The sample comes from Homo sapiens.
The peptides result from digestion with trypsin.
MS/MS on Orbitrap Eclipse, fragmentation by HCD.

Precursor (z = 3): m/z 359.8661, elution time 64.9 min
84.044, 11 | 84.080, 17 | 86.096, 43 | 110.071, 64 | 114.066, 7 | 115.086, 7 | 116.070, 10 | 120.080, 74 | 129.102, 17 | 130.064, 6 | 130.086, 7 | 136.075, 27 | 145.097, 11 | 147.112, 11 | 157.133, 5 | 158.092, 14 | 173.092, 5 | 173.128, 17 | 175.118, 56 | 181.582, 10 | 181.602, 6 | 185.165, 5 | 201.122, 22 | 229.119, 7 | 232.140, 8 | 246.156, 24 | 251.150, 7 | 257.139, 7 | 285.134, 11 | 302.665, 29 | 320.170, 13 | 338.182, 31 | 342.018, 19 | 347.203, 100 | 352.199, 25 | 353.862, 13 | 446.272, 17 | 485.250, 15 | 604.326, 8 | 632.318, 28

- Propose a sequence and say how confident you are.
  SLHFFVTAR
Conf.: confident

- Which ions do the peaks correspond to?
  86.096: immonium L/I
110.071: immonium H
120.080: immonium F
145.097: internal-TA-CO
158.092: y1-NH3
173.092: internal-TA
173.128: a2
175.118: y1
201.122: b2
246.156: y2
251.150: internal-LH
257.139: internal-HF-CO
285.134: internal-HF
320.170: b3-H2O
338.182: b3
347.203: y3
353.862: prec-H2O 3+
446.272: y4
485.250: b4
604.326: a5
632.318: b5

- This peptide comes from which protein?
  Coagulation factor XIII A chain (F13A1, P00488), residues 604 to 612.

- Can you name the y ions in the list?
  y1, y2, y3 and y4.